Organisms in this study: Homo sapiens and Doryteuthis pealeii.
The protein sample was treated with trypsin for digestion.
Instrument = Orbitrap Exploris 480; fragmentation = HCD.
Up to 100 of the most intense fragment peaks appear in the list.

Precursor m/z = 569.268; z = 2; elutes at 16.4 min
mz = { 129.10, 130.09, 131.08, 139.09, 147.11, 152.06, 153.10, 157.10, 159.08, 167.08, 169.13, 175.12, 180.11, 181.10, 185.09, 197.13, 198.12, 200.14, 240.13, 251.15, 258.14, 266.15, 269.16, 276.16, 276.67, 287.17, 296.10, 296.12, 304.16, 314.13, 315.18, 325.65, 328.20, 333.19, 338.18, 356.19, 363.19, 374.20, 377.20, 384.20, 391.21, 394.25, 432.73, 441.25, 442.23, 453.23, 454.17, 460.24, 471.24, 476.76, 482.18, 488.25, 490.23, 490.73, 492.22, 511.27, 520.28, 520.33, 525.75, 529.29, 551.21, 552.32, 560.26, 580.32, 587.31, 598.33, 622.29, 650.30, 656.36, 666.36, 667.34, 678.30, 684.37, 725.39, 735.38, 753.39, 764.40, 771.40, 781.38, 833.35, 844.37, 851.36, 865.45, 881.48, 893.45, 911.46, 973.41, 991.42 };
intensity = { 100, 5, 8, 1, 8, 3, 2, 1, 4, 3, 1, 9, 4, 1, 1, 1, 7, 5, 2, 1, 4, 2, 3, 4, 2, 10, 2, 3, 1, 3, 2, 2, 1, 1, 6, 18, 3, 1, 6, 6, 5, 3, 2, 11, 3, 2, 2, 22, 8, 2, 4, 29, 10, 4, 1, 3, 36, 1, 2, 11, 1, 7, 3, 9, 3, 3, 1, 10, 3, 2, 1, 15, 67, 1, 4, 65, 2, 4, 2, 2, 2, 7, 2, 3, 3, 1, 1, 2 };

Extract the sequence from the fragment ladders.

For the precursor at m/z 569.268 in charge state 2+, the neutral mass is 1136.521 Da.

For the y series, read from the C-terminus and start from water plus a proton (19.018):
y1 147.11: +128.09 = K
y2 276.16: +129.05 = E
y3 363.19: +87.03 = S
y4 460.24: +97.05 = P
y6 656.36: +196.12 = a gap consistent with P + V
End of the y ladder to MH+: 481.17 = an unread stretch

b series, N-terminal residue first, counted from a proton (1.007):
b2 159.08: +158.07 = a gap consistent with A + S, or G + T
b3 315.18: +156.10 = R
b4 482.18: +167.00 = S(+79.97)
b6 678.30: +196.12 = a gap consistent with P + V
b? 991.42: +313.12 = an unread stretch
Step from the last b ion to MH+ less water: 128.10 = K

From these steps alone: [158.07]RS[Phospho][196.12]PSEK.

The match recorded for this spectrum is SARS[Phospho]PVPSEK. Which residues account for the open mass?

158.07: SA, 158.069 by calculation
196.12: PV, 196.121 by calculation
Peptide mass: 1136.523 Da (calculated).

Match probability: 99%
Peak annotations:
147.11 y(1)
276.16 y(2)
363.19 y(3)
460.24 y(4)
656.36 y(6)
490.23 y(8)^2+
525.75 y(9)^2+
159.08 b(2)
315.18 b(3)
482.18 b(4)
678.30 b(6)
991.42 b(9)
129.10 y(1)-H2O
130.09 y(1)-NH3
258.14 y(2)-H2O
442.23 y(4)-H2O
725.39 y(7)-H3PO4
881.48 y(8)-H3PO4
441.25 y(8)-H3PO4^2+
476.76 y(9)-H3PO4^2+
384.20 b(4)-H3PO4
580.32 b(6)-H3PO4
764.40 b(8)-H3PO4
844.37 b(8)-H2O
893.45 b(9)-H3PO4
973.41 b(9)-H2O
131.08 a(2)
650.30 a(6)
520.28 parent-H3PO4^2+
560.26 parent-H2O^2+
296.12 internal PSE-H2O
314.13 internal PSE